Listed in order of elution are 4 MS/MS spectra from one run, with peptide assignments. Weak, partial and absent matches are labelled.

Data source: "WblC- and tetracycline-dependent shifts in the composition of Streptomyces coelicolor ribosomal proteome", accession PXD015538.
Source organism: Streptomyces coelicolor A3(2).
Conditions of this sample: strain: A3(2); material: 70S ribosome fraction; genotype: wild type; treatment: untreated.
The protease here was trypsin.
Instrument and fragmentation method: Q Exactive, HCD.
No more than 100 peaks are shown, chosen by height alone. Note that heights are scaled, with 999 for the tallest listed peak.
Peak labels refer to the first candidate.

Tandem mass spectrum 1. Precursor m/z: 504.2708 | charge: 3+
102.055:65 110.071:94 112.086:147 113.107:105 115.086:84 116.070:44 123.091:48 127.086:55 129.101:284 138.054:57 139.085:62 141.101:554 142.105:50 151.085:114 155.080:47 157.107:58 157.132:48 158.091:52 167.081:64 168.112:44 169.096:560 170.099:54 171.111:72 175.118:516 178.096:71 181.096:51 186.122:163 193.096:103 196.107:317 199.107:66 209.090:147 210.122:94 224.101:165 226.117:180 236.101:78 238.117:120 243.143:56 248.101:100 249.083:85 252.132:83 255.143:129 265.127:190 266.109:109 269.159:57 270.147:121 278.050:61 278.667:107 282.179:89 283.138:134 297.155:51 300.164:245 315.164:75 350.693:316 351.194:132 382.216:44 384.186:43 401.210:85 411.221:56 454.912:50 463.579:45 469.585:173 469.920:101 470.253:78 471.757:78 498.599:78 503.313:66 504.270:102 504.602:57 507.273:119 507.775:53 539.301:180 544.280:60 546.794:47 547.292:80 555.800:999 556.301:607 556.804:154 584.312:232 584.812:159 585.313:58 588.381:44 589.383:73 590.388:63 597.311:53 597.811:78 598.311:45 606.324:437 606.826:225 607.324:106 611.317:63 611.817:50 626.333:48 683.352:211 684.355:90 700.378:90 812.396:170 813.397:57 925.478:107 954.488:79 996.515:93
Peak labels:
| m/z | ion |
|---|---|
| 175.118 | y1 +R |
| 278.667 | y4(2+) +PQR |
| 700.378 | y6 +GS |
| 350.693 | y6(2+) |
| 471.757 | y8(2+) +LE |
| 507.273 | y9(2+) +A |
| 555.800 | y10(2+) +P |
| 606.324 | y11(2+) +T |
| 300.164 | b2 +NK[+57.0215] |
| 401.210 | b3 +T |
| 157.107 | y1-H2O |
| 158.091 | y1-NH3 |
| 539.301 | y4-NH3 |
| 626.333 | y5-NH3 |
| 683.352 | y6-NH3 |
| 812.396 | y7-NH3 |
| 925.478 | y8-NH3 |
| 996.515 | y9-NH3 |
| 546.794 | y10-H2O(2+) |
| 547.292 | y10-NH3(2+) |
| 597.811 | y11-NH3(2+) |
| 283.138 | b2-NH3 |
| 384.186 | b3-NH3 |
| 498.599 | parent-NH3(3+) |
| 504.270 | parent(3+) |
| 282.179 | int PAL |
| 382.216 | int PQR |
| 411.221 | int PALE |
| 102.055 | imm. E |
| 112.086 | imm. R-NH3 |
| 351.194 | y6(2+) M+1 |
| 504.602 | parent(3+) M+1 |
| 507.775 | y9(2+) M+1 |
| 556.301 | y10(2+) M+1 |
| 556.804 | y10(2+) M+2 |
| 598.311 | y11-NH3(2+) M+1 |
| 606.826 | y11(2+) M+1 |
| 607.324 | y11(2+) M+2 |
| 684.355 | y6-NH3 M+1 |
| 813.397 | y7-NH3 M+1 |
Candidate peptides: {"NK[+57.0215]TPALEGSPQRR": 0.40, "[+57.0215]-NKTPALEGSPQRR": 0.35, "something unlisted": 0.25}
The site of the modification is ambiguous.

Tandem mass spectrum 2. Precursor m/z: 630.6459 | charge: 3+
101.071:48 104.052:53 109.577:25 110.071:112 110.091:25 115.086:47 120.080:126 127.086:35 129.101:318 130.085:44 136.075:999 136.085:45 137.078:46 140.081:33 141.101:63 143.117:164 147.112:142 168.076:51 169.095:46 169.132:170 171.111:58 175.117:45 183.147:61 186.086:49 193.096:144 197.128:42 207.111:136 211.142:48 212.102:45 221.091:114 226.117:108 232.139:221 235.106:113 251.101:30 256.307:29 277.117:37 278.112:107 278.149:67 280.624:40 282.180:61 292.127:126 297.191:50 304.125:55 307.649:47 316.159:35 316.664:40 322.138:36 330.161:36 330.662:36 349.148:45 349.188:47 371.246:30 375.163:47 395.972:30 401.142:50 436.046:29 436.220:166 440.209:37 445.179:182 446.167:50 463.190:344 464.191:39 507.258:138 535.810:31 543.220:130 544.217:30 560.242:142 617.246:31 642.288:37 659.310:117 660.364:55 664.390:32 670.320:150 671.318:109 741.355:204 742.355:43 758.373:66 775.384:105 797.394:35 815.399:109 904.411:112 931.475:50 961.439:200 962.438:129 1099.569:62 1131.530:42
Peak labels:
| m/z | ion |
|---|---|
| 147.112 | y1 +K |
| 278.149 | y2 +M |
| 349.188 | y3 +A |
| 436.220 | y4 +S |
| 507.258 | y5 +A |
| 670.320 | y6 +Y |
| 741.355 | y7 +A |
| 904.411 | y8 +Y |
| 961.439 | y9 +G |
| 186.086 | b2 +QG |
| 349.148 | b3 +Y |
| 463.190 | b4 +N |
| 560.242 | b5 +P |
| 659.310 | b6 +V |
| 758.373 | b7 +V |
| 815.399 | b8 +G |
| 129.101 | y1-H2O |
| 130.085 | y1-NH3 |
| 168.076 | b2-H2O |
| 445.179 | b4-H2O |
| 446.167 | b4-NH3 |
| 543.220 | b5-NH3 |
| 642.288 | b6-NH3 |
| 797.394 | b8-H2O |
| 101.071 | a1 |
| 143.117 | int GI-CO |
| 169.132 | int PV-CO |
| 171.111 | int GI |
| 193.096 | int GY-CO |
| 197.128 | int PV |
| 207.111 | int YA-CO |
| 212.102 | int NP |
| 221.091 | int GY |
| 235.106 | int YA |
| 278.112 | int YN |
| 292.127 | int GYA |
| 304.125 | int YAS-H2O |
| 322.138 | int YAS |
| 375.163 | int YNP |
| 104.052 | imm. M |
| 136.075 | imm. Y |
| 137.078 | imm. Y M+1 |
| 464.191 | b4 M+1 |
| 671.318 | y6 M+1 |
| 742.355 | y7 M+1 |
| 962.438 | y9 M+1 |
Candidate peptides: {"QGYNPVVGIGYAYASAMK selected as M+1": 0.99}
Explained intensity: 73%
Protein's organism: Streptomyces coelicolor

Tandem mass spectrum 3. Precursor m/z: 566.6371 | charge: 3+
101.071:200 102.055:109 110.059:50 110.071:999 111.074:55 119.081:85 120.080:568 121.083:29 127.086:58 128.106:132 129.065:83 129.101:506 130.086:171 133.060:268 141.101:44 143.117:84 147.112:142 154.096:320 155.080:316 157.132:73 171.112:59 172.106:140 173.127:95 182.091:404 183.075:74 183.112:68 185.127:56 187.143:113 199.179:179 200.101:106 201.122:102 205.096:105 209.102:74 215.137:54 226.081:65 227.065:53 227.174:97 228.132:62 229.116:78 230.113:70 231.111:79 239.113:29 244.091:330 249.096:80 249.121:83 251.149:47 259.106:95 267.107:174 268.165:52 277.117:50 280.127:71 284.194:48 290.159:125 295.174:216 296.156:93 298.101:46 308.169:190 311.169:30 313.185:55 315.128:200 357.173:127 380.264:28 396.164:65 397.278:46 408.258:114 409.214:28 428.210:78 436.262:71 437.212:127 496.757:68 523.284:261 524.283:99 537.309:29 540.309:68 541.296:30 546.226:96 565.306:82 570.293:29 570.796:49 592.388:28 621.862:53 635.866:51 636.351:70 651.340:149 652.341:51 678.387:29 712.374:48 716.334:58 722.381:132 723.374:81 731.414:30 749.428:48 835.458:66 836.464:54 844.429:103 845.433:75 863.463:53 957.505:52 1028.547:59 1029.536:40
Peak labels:
| m/z | ion |
|---|---|
| 133.060 | y2 +GG |
| 280.127 | y3 +F |
| 546.226 | y5 +HE |
| 716.334 | y7 +GL |
| 844.429 | y8 +K |
| 957.505 | y9 +L |
| 1028.547 | y10 +A |
| 200.101 | b2 +QA |
| 313.185 | b3 +L |
| 541.296 | b5 +LD |
| 570.293 | y11-NH3(2+) |
| 182.091 | b2-H2O |
| 183.075 | b2-NH3 |
| 295.174 | b3-H2O |
| 296.156 | b3-NH3 |
| 408.258 | b4-H2O |
| 523.284 | b5-H2O |
| 651.340 | b6-H2O |
| 722.381 | b7-H2O |
| 723.374 | b7-NH3 |
| 835.458 | b8-H2O |
| 635.866 | b12-H2O(2+) |
| 636.351 | b12-NH3(2+) |
| 101.071 | a1 |
| 172.106 | a2 |
| 143.117 | int GL-CO |
| 157.132 | int AL-CO |
| 171.112 | int GL |
| 185.127 | int AL |
| 199.179 | int LL-CO |
| 201.122 | int LD-CO |
| 205.096 | int FG |
| 227.174 | int LL |
| 229.116 | int LD |
| 239.113 | int HE-CO |
| 244.091 | int DQ |
| 249.096 | int HE-H2O |
| 249.121 | int EF-CO |
| 251.149 | int LH |
| 259.106 | int EF-H2O |
| 267.107 | int HE |
| 277.117 | int EF |
| 308.169 | int GLH |
| 315.128 | int DQA |
| 357.173 | int LDQ |
| 428.210 | int LDQA |
| 436.262 | int KGLH |
| 437.212 | int GLHE |
| 102.055 | imm. E |
| 110.071 | imm. H |
| 120.080 | imm. F |
| 111.074 | imm. H M+1 |
| 121.083 | imm. F M+1 |
| 524.283 | b5-H2O M+1 |
| 570.796 | y11-NH3(2+) M+1 |
| 652.341 | b6-H2O M+1 |
| 836.464 | b8-H2O M+1 |
| 845.433 | y8 M+1 |
Candidate peptides: {"QALLDQALKGLHEFGG selected as M+1": 0.99}
Explained intensity: 67%
Protein's organism: Streptomyces coelicolor

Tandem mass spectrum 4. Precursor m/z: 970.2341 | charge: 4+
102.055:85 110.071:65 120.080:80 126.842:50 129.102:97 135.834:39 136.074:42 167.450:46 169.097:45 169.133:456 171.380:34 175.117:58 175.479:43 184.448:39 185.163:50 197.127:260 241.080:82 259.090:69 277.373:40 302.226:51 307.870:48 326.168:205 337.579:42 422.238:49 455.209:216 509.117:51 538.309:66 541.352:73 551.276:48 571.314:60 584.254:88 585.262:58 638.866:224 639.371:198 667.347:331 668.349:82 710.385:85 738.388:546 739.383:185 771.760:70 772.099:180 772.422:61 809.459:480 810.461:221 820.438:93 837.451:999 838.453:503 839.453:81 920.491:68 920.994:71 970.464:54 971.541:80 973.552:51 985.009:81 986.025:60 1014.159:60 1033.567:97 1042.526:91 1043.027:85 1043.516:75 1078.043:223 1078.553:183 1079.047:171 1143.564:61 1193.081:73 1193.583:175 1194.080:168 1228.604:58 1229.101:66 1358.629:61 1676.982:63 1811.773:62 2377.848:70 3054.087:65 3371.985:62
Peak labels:
| m/z | ion |
|---|---|
| 175.117 | y1 +R |
| 541.352 | y4 +RIP |
| 638.866 | y11(2+) |
| 820.438 | y14(2+) +FTD |
| 920.491 | y16(2+) +SL |
| 985.009 | y17(2+) +E |
| 1042.526 | y18(2+) +D |
| 1078.043 | y19(2+) +A |
| 1193.081 | y21(2+) +TE |
| 1228.604 | y22(2+) +A |
| 538.309 | b5 |
| 667.347 | b6 +E |
| 738.388 | b7 +A |
| 837.451 | b8 +V |
| 1033.567 | b10 +PV |
| 710.385 | a7 |
| 809.459 | a8 |
| 169.097 | int AP |
| 169.133 | int PV-CO |
| 197.127 | int PV |
| 241.080 | int EE-H2O |
| 259.090 | int EE |
| 326.168 | int PVE |
| 455.209 | int PVEE |
| 584.254 | int PVEEE |
| 102.055 | imm. E |
| 120.080 | imm. F |
| 585.262 | int PVEEE M+1 |
| 639.371 | y11(2+) M+1 |
| 668.349 | b6 M+1 |
| 810.461 | a8 M+1 |
| 838.453 | b8 M+1 |
| 839.453 | b8 M+2 |
| 920.994 | y16(2+) M+1 |
| 1043.027 | y18(2+) M+1 |
| 1078.553 | y19(2+) M+1 |
| 1079.047 | y19(2+) M+2 |
| 1193.583 | y21(2+) M+1 |
| 1194.080 | y21(2+) M+2 |
| 1229.101 | y22(2+) M+1 |
Candidate peptides: {"RNPVAEAVPVEEEATEADESLFTDLAPLPEDRIPR selected as M+2": 0.90}
Explained intensity: 77%
Protein's organism: Streptomyces coelicolor